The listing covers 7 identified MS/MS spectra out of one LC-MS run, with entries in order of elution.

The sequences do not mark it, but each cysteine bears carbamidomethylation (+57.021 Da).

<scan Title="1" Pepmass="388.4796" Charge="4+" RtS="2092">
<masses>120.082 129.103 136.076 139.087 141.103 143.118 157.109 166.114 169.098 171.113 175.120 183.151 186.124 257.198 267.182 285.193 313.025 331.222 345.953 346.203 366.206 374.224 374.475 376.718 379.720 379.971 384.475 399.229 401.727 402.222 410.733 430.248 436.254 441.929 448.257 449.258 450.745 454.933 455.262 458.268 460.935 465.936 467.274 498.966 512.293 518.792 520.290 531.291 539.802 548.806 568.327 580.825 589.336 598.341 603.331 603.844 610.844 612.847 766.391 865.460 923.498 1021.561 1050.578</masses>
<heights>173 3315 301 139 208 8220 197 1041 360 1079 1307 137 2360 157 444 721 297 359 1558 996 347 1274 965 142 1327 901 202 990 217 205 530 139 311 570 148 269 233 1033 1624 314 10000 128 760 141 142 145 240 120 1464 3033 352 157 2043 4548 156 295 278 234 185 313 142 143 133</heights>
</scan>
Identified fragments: 460.94 [y11^3], 143.12 [a2], 598.34 [y9^2], 548.81 [y8^2], 186.12 [internal-GK], 589.34 [y9-H2O^2], 345.95 [y11^4], 539.80 [y8-H2O^2], 175.12 [y1], 374.22 [y12^4], 171.11 [b2], 166.11 [y2^2], 346.20 [y11^4+i], 399.23 [y9^3], 374.48 [y12^4+i], 467.27 [y7^2], 285.19 [internal-GKV], 441.93 [y10^3], 410.73 [y6^2], 331.22 [y2], 366.21 [y8^3], 458.27 [y7-H2O^2], 136.08 [imm. Y], 610.84 [b11^2], 401.73 [y6-H2O^2], 402.22 [y6-NH3^2], 157.11 [y1-H2O], 120.08 [imm. F], 448.26 [internal-GKVY]
Possible identities:
1. GIGKVYIFRADRR (prob. 0.99)
Share of listed intensity explained: 76% | Protein's organism: Homo sapiens | Neutral mass: 1549.889 Da

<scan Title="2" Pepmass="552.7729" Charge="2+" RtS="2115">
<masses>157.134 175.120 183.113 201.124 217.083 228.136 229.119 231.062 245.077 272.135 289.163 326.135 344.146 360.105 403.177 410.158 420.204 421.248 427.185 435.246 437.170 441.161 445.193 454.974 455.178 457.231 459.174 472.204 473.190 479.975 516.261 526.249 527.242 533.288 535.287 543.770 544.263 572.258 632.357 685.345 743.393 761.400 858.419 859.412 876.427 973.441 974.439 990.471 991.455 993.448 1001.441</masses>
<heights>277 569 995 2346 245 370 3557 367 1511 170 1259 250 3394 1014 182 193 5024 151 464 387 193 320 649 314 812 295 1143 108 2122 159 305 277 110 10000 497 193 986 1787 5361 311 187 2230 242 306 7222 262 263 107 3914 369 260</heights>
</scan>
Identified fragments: 533.29 [y4], 876.43 [y7], 632.36 [y5], 420.20 [y3], 991.46 [y8], 229.12 [b2], 344.15 [b3], 201.12 [a2], 761.40 [y6], 473.19 [b4], 572.26 [b5], 245.08 [internal-DE], 289.16 [y2], 459.17 [internal-N(+0.98)DEV], 360.11 [internal-N(+0.98)DE], 544.26 [p-NH3^2], 455.18 [b4-H2O], 445.19 [a4], 175.12 [y1], 231.06 [internal-N(+0.98)D], 685.35 [b6], 516.26 [y4-NH3], 457.23 [internal-DEVI], 974.44 [y8-H2O+i], 973.44 [y8-H2O], 326.14 [b3-H2O], 217.08 [internal-DE-CO], 858.42 [y7-H2O], 543.77 [p-H2O^2], 743.39 [y6-H2O], 403.18 [y3-NH3], 272.14 [y2-NH3]
Possible identities:
1. LN(+0.98)DEVIMNR (prob. 0.99)
Share of listed intensity explained: 91% | Protein's organism: Homo sapiens | Neutral mass: 1103.531 Da

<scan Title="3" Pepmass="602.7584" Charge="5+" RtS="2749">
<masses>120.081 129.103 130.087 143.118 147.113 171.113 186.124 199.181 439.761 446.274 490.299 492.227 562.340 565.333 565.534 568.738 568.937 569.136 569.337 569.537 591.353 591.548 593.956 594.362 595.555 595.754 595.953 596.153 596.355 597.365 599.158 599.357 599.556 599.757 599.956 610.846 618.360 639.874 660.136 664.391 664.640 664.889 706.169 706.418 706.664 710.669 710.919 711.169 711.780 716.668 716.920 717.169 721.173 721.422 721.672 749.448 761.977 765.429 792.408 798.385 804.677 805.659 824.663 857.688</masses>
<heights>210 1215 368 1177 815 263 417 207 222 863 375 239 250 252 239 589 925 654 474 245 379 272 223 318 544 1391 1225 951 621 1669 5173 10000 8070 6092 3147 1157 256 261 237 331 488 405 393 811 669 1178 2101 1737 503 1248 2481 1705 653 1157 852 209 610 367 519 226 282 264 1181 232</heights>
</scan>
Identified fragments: 599.36 [p-NH3^5], 599.56 [p-NH3^5+i], 599.76 [p-NH3^5+2i], 599.16 [p-H2O^5], 599.96 [p-NH3^5+3i], 597.37 [y16^3], 129.10 [y1-H2O], 143.12 [a2], 610.85 [b11^2], 568.94 [y25^5+i], 147.11 [y1], 569.14 [y25^5+2i], 568.74 [y25^5], 569.34 [y25^5+3i], 591.35 [y26^5], 490.30 [y5], 130.09 [y1-NH3], 765.43 [y7], 591.55 [y26^5+i], 171.11 [b2], 618.36 [b6], 439.76 [b8^2], 120.08 [imm. F]
Possible identities:
1. GIGKVYIFRADRRSGTLIKIFQASGKK (prob. 0.90)
Share of listed intensity explained: 60% | Protein's organism: Homo sapiens | Neutral mass: 3008.756 Da

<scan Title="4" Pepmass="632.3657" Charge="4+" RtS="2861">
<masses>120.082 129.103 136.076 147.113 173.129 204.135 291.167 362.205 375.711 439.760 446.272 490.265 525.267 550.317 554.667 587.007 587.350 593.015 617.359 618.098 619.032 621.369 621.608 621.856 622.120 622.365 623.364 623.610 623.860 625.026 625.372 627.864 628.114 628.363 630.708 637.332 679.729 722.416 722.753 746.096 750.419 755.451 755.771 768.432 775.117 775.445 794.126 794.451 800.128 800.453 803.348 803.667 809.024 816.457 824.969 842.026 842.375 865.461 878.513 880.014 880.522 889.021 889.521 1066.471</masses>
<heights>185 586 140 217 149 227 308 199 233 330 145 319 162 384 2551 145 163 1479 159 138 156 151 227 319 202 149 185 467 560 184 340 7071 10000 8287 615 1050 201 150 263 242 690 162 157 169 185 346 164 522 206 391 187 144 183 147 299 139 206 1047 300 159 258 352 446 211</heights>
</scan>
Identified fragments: 628.11 [p-NH3^4], 628.36 [p-NH3^4+i], 627.86 [p-H2O^4], 554.67 [y15^3], 593.02 [b15^3], 637.33 [y6], 865.46 [b7], 630.71 [b16^3], 129.10 [y1-H2O], 889.52 [b15^2+i], 550.32 [b14^3], 889.02 [b15^2], 775.45 [b20^3+i], 439.76 [y8^2], 490.27 [y5], 291.17 [y3], 878.51 [y8], 824.97 [b14^2], 722.75 [b18^3+i], 880.52 [b15-H2O^2+i], 746.10 [b19^3], 204.14 [y2], 147.11 [y1], 679.73 [b17^3], 362.21 [y4], 623.36 [y12-NH3^2], 775.12 [b20^3], 120.08 [imm. F], 768.43 [b13^2], 794.13 [b21^3], 755.45 [y20^3], 880.01 [b15-H2O^2], 722.42 [b18^3], 816.46 [b14-NH3^2], 136.08 [imm. Y]
Possible identities:
1. VYIFRADRRSGTLIKIFQASGK (prob. 0.99)
Share of listed intensity explained: 85% | Protein's organism: Homo sapiens | Neutral mass: 2525.434 Da

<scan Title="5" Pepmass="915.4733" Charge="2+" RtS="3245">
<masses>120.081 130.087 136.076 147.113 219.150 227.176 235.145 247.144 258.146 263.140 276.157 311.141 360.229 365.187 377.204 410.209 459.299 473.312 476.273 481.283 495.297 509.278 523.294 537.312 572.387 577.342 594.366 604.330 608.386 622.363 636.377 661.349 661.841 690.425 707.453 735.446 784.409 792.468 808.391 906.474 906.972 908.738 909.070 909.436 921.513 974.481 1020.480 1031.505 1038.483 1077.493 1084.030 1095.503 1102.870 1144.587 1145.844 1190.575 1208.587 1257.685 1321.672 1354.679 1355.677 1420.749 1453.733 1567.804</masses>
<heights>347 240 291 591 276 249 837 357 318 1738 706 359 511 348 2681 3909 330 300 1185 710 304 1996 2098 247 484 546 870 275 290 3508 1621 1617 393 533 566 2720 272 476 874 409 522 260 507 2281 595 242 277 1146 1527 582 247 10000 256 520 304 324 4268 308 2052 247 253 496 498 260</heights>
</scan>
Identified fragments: 1095.50 [y10], 1208.59 [y11], 410.21 [b3], 622.36 [b5], 735.45 [b6], 377.20 [y3], 909.44 [y8], 523.29 [internal-YFVL], 1321.67 [y12], 509.28 [b4], 263.14 [b2], 661.35 [y6], 1038.48 [y9], 476.27 [y4], 1031.51 [y10-CH4SO], 808.39 [y7], 594.37 [a5], 235.15 [a2], 481.28 [a4], 276.16 [y2], 921.51 [b8], 147.11 [y1], 1077.49 [y10-H2O], 707.45 [a6], 906.97 [p-H2O^2+i], 1144.59 [y11-CH4SO], 360.23 [internal-FVL], 1453.73 [b13], 1420.75 [y13], 792.47 [b7], 906.47 [p-H2O^2], 311.14 [internal-YF], 247.14 [internal-FV], 120.08 [imm. F], 1190.58 [y11-H2O], 258.15 [y2-H2O], 473.31 [internal-FVLL], 136.08 [imm. Y], 1020.48 [y9-H2O], 219.15 [internal-FV-CO], 604.33 [y5], 784.41 [y14^2], 1567.80 [y14], 1355.68 [b12+i], 227.18 [internal-LL], 1354.68 [b12], 974.48 [y9-CH4SO], 130.09 [y1-NH3]
Possible identities:
1. VYFVLLGETM(+15.99)GQVTEK (prob. 0.99)
Share of listed intensity explained: 89% | Protein's organism: Homo sapiens | Neutral mass: 1828.932 Da

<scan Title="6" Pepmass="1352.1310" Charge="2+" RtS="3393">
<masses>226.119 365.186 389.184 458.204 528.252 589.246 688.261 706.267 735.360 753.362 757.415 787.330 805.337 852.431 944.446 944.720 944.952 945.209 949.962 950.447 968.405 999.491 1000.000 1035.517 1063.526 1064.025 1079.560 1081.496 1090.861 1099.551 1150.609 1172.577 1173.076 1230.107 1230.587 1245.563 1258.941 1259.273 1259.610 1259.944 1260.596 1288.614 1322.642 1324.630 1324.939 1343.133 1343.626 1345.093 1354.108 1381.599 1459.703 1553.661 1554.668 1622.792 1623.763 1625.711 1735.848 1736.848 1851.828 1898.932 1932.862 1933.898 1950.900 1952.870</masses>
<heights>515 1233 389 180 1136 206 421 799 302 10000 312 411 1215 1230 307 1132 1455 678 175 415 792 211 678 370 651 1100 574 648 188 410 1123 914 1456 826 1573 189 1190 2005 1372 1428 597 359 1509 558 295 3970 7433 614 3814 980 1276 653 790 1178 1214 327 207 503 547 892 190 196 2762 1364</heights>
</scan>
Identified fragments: 753.36 [y6], 1343.63 [p-NH3^2], 1343.13 [p-H2O^2], 1950.90 [b19], 1322.64 [y13], 1173.08 [y22^2+i], 1459.70 [y14], 365.19 [y3], 852.43 [y7], 805.34 [b8], 1622.79 [y15], 528.25 [y4], 1150.61 [y11], 1064.03 [y20^2+i], 1381.60 [b12], 1172.58 [y22^2], 1898.93 [y17], 1230.11 [y23^2], 706.27 [b7], 968.41 [b9], 1554.67 [b14+i], 1553.66 [b14], 1063.53 [y20^2], 1081.50 [b10], 1079.56 [y10], 1851.83 [b18], 226.12 [internal-PQ], 688.26 [b7-H2O], 787.33 [b8-H2O], 389.18 [internal-PQY], 735.36 [y6-H2O], 999.49 [y18^2], 1735.85 [y16], 1932.86 [b19-H2O], 949.96 [y17^2]
Possible identities:
1. EDDFAGAVYIYHGDAGGIVPQYSMK (prob. 0.99)
Share of listed intensity explained: 67% | Protein's organism: Homo sapiens | Neutral mass: 2702.247 Da

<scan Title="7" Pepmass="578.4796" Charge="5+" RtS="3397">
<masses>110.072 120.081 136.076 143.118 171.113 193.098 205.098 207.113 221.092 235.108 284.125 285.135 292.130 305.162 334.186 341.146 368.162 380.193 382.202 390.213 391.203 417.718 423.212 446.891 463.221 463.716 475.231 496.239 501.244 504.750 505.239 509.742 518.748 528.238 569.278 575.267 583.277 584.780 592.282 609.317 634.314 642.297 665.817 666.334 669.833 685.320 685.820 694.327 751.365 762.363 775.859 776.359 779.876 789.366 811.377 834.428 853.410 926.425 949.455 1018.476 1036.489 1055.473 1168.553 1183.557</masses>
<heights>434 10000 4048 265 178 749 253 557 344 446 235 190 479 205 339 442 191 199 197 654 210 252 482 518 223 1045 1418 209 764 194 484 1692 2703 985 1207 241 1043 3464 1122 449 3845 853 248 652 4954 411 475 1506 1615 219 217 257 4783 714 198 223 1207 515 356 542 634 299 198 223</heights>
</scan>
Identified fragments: 120.08 [imm. F], 669.83 [y11^2], 779.88 [y13^2], 136.08 [imm. Y], 634.31 [y10^2], 584.78 [y9^2], 518.75 [b10^2], 509.74 [b10-H2O^2], 751.37 [y12^2], 694.33 [b13^2], 475.23 [b9^2], 853.41 [y14^2], 569.28 [y14^3], 592.28 [b11^2], 463.72 [y7^2], 583.28 [b11-H2O^2], 528.24 [y8^2], 642.30 [y5], 501.24 [y12^3], 193.10 [internal-GY-CO], 789.37 [y6], 390.21 [y3], 666.33 [b6], 1036.49 [b10], 207.11 [internal-SF-CO], 1018.48 [b10-H2O], 446.89 [y11^3], 926.43 [y7], 505.24 [y4], 423.21 [y10^3], 292.13 [internal-GYA], 685.82 [b13-NH3^2], 609.32 [b5], 235.11 [internal-SF], 341.15 [internal-GPAD], 110.07 [imm. H], 685.32 [b13-H2O^2], 949.46 [b9], 221.09 [internal-GY], 334.19 [b3], 1055.47 [y8], 143.12 [internal-AV-CO], 776.36 [b14^2+i], 205.10 [internal-FG], 417.72 [b8^2], 665.82 [b12^2], 284.13 [internal-PAD], 1183.56 [b11], 834.43 [b8], 775.86 [b14^2], 305.16 [b5^2], 380.19 [internal-LEH], 1168.55 [y9], 811.38 [b15^2], 382.20 [b7^2], 368.16 [internal-FGY], 285.14 [internal-HF], 171.11 [internal-AV]
Possible identities:
1. PVHFQGPADSFFGYAVLEHFHDNTR (prob. 0.99)
Share of listed intensity explained: 98% | Protein's organism: Homo sapiens | Neutral mass: 2887.362 Da

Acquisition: Derived from Homo sapiens. Peptides were produced with trypsin as the protease. The experiment used HCD for fragmentation.